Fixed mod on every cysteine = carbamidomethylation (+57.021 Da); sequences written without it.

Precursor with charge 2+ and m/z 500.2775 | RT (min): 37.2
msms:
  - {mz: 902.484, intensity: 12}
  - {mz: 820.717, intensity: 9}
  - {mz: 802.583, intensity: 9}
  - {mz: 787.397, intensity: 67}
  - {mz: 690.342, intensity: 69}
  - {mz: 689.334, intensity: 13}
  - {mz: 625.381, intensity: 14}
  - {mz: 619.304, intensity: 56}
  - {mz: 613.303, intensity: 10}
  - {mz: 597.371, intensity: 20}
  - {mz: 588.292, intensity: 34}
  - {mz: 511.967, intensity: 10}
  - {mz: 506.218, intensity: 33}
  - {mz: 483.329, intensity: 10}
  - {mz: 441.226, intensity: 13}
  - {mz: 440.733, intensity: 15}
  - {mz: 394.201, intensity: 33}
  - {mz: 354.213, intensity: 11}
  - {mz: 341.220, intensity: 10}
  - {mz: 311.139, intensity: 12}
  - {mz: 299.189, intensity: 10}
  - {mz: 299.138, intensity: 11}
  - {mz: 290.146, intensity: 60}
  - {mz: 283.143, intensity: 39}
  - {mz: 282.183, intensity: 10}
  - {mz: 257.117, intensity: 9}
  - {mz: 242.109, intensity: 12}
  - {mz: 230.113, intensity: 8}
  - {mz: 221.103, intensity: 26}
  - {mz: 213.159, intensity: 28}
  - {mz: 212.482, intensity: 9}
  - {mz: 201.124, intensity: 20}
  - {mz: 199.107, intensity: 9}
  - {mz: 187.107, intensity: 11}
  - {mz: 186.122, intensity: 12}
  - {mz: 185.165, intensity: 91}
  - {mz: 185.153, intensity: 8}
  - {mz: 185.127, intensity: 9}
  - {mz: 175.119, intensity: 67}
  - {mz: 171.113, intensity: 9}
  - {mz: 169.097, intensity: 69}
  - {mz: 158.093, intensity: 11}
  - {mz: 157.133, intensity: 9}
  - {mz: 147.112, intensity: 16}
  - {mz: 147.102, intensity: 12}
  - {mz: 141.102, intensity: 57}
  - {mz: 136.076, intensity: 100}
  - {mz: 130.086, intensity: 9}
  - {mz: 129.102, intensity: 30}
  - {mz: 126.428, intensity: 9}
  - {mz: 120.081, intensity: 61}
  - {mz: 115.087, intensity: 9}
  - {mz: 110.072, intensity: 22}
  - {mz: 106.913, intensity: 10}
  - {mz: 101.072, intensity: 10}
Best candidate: IVPALTDDR 99%
Modified residues: none | Formula: C43H74N12O15 | Calculated monoisotopic mass: 998.5397 Da | Precursor error: +0.8 ppm | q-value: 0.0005 | From protein: ATP-dependent (S)-NAD(P)H-hydrate dehydratase (CHLRE_06g250500v5, A0A2K3DLX4) | Location: 46-54 | Species: Chlamydomonas reinhardtii | Observed mass: 998.540 Da
Identified fragments: 158.093 -> y1-NH3, 175.119 -> y1, 185.165 -> a2, 213.159 -> b2, 282.183 -> int. PAL, 290.146 -> y2, 394.201 -> y7^2, 506.218 -> y4, 619.304 -> y5, 690.342 -> y6, 787.397 -> y7

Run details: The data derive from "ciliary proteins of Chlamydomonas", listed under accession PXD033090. The sample analysed here came from Chlamydomonas reinhardtii. Experimental condition: strain: 21gr (CC-1690, mt+); genotype: wild type; material: cilia. Enzyme: trypsin. These are HCD spectra acquired on Q Exactive HF.